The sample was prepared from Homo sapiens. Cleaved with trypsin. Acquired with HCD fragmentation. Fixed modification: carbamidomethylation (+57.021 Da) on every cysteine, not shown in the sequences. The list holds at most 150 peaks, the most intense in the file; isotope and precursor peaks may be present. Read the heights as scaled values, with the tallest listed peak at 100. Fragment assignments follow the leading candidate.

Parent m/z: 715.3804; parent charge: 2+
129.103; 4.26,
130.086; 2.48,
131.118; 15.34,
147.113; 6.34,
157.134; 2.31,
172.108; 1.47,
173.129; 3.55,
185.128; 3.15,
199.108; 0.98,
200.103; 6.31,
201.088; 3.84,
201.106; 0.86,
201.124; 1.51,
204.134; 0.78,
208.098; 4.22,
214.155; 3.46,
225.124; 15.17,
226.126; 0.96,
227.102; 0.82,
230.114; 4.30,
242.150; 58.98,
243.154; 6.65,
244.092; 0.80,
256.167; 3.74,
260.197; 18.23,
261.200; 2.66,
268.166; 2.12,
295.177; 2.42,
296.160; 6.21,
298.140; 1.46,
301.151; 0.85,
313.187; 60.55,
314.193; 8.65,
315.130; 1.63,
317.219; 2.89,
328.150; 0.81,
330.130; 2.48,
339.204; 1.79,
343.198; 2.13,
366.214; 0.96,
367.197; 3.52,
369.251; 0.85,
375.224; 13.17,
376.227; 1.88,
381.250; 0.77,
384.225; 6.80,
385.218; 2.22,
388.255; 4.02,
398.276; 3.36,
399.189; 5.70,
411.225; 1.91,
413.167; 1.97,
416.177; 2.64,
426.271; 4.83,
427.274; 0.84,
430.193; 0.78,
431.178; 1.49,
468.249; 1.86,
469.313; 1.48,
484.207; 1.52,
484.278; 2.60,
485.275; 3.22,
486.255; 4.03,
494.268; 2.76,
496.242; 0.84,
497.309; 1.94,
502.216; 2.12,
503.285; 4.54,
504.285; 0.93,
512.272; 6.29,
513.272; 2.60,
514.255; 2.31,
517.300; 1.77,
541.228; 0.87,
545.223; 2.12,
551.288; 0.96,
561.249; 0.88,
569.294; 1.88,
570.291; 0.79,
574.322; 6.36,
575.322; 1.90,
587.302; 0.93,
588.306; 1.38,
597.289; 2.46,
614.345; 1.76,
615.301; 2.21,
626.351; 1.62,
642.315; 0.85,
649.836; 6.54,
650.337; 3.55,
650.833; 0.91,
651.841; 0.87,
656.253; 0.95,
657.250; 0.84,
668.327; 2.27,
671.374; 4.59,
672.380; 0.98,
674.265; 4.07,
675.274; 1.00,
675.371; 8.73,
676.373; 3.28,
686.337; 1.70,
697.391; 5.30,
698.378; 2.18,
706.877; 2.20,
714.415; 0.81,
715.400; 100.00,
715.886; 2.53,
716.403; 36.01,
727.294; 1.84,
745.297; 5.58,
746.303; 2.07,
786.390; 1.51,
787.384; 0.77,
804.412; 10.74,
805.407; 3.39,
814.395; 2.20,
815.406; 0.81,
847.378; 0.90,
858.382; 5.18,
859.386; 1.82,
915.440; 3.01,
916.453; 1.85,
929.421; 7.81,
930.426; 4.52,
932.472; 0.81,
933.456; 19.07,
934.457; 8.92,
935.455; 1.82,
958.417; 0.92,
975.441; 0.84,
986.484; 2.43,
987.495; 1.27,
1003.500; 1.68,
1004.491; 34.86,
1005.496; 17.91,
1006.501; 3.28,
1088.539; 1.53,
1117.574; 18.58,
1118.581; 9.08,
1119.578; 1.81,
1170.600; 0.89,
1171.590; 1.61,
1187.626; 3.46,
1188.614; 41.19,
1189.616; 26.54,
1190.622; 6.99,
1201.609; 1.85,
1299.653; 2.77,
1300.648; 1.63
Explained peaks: y1-H2O = 129.103, y1-NH3 = 130.086, y1 = 147.113, AL-CO internal = 157.134, QA-CO internal = 172.108, AL internal = 185.128, QA internal = 200.103, AE internal = 201.088, QA internal M+1 = 201.106, a2 = 214.155, b2-NH3 = 225.124, b2-NH3 M+1 = 226.126, b2 = 242.150, b2 M+1 = 243.154, QN[Deamidated] internal = 244.092, ALA internal = 256.167, y2 = 260.197, y2 M+1 = 261.200, b3-H2O = 295.177, b3-NH3 = 296.160, TAQ internal = 301.151, b3 = 313.187, b3 M+1 = 314.193, AQN[Deamidated] internal = 315.130, AEE internal = 330.130, y3 = 375.224, y3 M+1 = 376.227, QALA internal = 384.225, a4 = 398.276, TAQN[Deamidated] internal = 416.177, b4 = 426.271, b4 M+1 = 427.274, ETAQ internal = 430.193, AEET internal = 431.178, a5 = 469.313, y4-H2O = 485.275, y4-NH3 = 486.255, b5 = 497.309, y4 = 503.285, y4 M+1 = 504.285, y5 = 574.322, y5 M+1 = 575.322, b6 = 626.351, y12-H2O(2+) = 649.836, y12-H2O(2+) M+1 = 650.337, y12-H2O(2+) M+2 = 650.833, y6 = 675.371, y6 M+1 = 676.373, y7 = 804.412, y8-H2O = 915.440, y8 = 933.456, y8 M+1 = 934.457, y8 M+2 = 935.455, y9-H2O = 986.484, y9-H2O M+1 = 987.495, y9 = 1004.491, y9 M+1 = 1005.496, y9 M+2 = 1006.501, y10 = 1117.574, y10 M+1 = 1118.581, y10 M+2 = 1119.578, y11-H2O = 1170.600, y11-NH3 = 1171.590, y11 = 1188.614, y11 M+1 = 1189.616, y11 M+2 = 1190.622, y12-NH3 = 1299.653, y12-NH3 M+1 = 1300.648
Best candidate: IQALAEETAQN[Deamidated]LK
Probability correct: 99%
PTMs: deamidation on N11
Elemental formula: C61H104N16O23
Monoisotopic mass: 1428.7460 Da
Share of listed intensity explained: 62%
Backbone bonds with an ion: 11 of 12
Protein match: Exocyst complex component 8 (EXOC8, Q8IYI6)
Residues: 48-60
Taxon: Homo sapiens
Measured neutral mass: 1428.746 Da
Order taken from the database: I1-Q2